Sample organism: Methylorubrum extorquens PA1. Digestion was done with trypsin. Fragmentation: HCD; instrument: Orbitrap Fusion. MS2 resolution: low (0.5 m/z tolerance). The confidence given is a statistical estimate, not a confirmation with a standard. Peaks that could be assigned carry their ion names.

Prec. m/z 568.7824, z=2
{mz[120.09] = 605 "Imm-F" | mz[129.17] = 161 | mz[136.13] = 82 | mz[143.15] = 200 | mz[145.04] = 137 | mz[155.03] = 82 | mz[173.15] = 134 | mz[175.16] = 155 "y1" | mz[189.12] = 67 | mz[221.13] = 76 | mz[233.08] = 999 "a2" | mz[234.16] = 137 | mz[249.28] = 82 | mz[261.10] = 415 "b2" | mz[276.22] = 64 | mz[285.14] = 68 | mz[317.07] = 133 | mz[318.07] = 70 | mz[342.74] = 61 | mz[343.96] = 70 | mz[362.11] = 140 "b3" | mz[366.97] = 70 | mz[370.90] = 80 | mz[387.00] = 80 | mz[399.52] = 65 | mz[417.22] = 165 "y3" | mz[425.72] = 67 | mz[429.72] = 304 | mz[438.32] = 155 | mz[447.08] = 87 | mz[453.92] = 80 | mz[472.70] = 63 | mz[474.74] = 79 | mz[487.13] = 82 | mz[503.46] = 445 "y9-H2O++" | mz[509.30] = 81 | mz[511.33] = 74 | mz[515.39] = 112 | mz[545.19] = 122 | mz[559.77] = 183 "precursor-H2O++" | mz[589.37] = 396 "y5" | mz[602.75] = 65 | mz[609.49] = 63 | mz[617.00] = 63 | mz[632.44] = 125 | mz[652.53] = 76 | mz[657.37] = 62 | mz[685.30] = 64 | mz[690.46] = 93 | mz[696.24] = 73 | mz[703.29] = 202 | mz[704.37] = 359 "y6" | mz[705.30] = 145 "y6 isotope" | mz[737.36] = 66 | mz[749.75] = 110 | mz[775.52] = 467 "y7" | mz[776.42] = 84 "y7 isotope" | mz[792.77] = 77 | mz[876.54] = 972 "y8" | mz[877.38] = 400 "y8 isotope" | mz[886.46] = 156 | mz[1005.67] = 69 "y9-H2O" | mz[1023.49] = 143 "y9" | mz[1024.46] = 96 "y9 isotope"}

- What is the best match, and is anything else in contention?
  IFTADGDLER
Conf.: 99%